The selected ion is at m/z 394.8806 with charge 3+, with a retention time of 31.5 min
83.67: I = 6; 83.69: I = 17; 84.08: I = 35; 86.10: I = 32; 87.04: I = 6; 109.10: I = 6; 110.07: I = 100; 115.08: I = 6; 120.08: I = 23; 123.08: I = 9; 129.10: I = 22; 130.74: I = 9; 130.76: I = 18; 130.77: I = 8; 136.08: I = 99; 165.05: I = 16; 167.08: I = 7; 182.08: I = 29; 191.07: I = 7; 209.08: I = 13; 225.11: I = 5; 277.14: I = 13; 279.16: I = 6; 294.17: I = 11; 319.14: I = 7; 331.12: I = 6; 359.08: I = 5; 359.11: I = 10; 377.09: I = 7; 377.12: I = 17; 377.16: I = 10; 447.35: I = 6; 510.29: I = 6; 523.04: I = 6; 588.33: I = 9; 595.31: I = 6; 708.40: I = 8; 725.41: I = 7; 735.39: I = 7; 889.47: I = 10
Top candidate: HRPGFLRHY, probability 99%
PTMs: none; Precursor mass error: -0.6 ppm; Explained intensity: 56%; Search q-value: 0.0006; From protein: Zinc finger protein 264 (ZNF264, O43296); Taxon: Homo sapiens; Measured neutral mass: 1181.620 Da
Annotated peaks:
ion	m/z
Imm-L/I	86.10
Imm-H	110.07
Imm-F	120.08
Imm-Y	136.08
y1	182.08
b2-NH3	277.14
b2	294.17
y2	319.14
y4	588.33
b5	595.31
b6	708.40
y5	735.39
y7	889.47

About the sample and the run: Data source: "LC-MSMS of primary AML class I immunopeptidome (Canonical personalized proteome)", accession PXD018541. This sample is of Homo sapiens origin. Sample conditions: material: leukemic blasts; clinical group: acute myeloid leukemia; extract: MHC class I peptides. No protease step here; the peptides were measured undigested. Source instrument: Q Exactive HF.